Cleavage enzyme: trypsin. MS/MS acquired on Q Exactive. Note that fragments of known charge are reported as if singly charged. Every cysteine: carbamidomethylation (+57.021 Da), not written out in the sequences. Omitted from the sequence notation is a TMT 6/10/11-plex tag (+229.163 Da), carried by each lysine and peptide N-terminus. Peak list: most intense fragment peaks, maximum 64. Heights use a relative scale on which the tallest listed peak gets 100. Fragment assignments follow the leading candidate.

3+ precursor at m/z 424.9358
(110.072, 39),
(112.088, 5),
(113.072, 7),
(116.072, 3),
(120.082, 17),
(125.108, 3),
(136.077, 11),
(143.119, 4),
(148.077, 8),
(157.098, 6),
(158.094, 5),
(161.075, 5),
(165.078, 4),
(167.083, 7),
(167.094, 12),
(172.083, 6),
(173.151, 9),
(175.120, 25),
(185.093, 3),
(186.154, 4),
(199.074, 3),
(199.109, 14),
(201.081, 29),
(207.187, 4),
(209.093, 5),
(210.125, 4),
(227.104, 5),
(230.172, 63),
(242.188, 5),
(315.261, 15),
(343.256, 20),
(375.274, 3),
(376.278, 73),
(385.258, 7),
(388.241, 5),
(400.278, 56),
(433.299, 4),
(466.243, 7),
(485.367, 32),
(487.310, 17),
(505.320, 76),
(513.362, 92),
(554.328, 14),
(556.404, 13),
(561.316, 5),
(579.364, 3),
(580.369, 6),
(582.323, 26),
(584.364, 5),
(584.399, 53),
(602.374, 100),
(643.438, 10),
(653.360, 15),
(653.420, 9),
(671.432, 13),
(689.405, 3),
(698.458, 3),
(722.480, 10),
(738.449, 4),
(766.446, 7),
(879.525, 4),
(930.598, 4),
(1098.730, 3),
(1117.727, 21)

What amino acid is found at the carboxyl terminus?
K, that is, lysine.

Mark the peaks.
376.278,y1 +K
505.320,y2 +E
602.374,y3 +P
689.405,y4 +S
343.256,b1 +I
400.278,b2 +G
513.362,b3 +L
584.399,b4 +A
671.432,b5 +S
487.310,y2-H2O
584.364,y3-H2O
653.420,b5-H2O
879.525,b7-H2O
315.261,a1
485.367,a3
556.404,a4
643.438,a5
157.098,internal SP-CO
167.083,internal SP-H2O
185.093,internal SP
199.109,internal PE-CO
209.093,internal PE-H2O
227.104,internal PE
230.172,tag ion

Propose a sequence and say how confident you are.
IGLASPEK - confident

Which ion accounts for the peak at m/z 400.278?
m/z 400.278 = b2; the first 2 residues (IG), charge 1+.

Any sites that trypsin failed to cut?
No site was missed.

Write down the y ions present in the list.
y1, y2, y3 and y4.